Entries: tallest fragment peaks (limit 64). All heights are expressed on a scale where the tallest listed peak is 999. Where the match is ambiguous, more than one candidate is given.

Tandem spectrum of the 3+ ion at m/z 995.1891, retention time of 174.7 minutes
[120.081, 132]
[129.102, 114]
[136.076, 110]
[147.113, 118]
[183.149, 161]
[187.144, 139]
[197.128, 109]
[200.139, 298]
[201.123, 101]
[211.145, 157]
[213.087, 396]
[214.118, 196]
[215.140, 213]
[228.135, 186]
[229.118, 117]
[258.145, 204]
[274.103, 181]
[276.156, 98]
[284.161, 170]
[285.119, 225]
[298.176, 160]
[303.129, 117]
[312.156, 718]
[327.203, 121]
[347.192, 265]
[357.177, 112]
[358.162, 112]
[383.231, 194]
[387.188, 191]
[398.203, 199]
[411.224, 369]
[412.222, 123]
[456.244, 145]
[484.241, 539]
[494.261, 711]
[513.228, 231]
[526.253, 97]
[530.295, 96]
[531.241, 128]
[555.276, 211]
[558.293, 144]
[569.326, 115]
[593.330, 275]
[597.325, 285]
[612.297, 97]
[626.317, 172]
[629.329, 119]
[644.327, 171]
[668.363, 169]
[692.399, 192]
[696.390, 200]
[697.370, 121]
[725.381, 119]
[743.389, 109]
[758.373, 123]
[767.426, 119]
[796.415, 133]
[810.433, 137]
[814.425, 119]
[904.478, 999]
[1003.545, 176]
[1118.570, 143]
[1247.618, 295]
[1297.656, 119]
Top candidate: GSGTIDIVAPLSGEIVNIEDVPDVVFAEK
How sure: very strong
Molecular formula: C133H215N31O46; Precursor error: +0.6 ppm; Bonds covered: 16 of 28; Taxon: Proteus mirabilis; Neutral mass: 2982.545 Da
Fragment matches:
m/z 147.113: y1
m/z 276.156: y2
m/z 347.192: y3
m/z 494.261: y4
m/z 593.330: y5
m/z 692.399: y6
m/z 904.478: y8
m/z 1003.545: y9
m/z 1118.570: y10
m/z 1247.618: y11
m/z 303.129: b4
m/z 531.241: b6
m/z 644.327: b7
m/z 743.389: b8
m/z 814.425: b9
m/z 1297.656: b14
m/z 129.102: y1-H2O
m/z 258.145: y2-H2O
m/z 285.119: b4-H2O
m/z 398.203: b5-H2O
m/z 513.228: b6-H2O
m/z 626.317: b7-H2O
m/z 725.381: b8-H2O
m/z 796.415: b9-H2O
m/z 183.149: int(PL-CO)
m/z 187.144: int(TI-CO)
m/z 197.128: int(VP)
m/z 200.139: int(NI-CO)
m/z 201.123: int(LS)
m/z 211.145: int(PL)
m/z 213.087: int(PD)
m/z 214.118: int(VN)
m/z 215.140: int(TI)
m/z 228.135: int(NI)
m/z 229.118: int(ID)
m/z 274.103: int(SGE)
m/z 298.176: int(PLS)
m/z 312.156: int(DVP)
m/z 327.203: int(IVN)
m/z 357.177: int(NIE)
m/z 358.162: int(IED)
m/z 387.188: int(GTID)
m/z 411.224: int(VPDV)
m/z 456.244: int(EIVN)
m/z 484.241: int(PLSGE)
m/z 558.293: int(PDVVF)
m/z 597.325: int(PLSGEI)
m/z 629.329: int(PDVVFA)
m/z 120.081: imm. F

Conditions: Species listed for the study: Candida albicans and Proteus mirabilis HI4320. Sample conditions: strain: HI4320; medium: KBM cell culture medium; treatment: none (unconditioned medium); time: 5 h. Protease for the digest: trypsin. The data come from Q Exactive HF.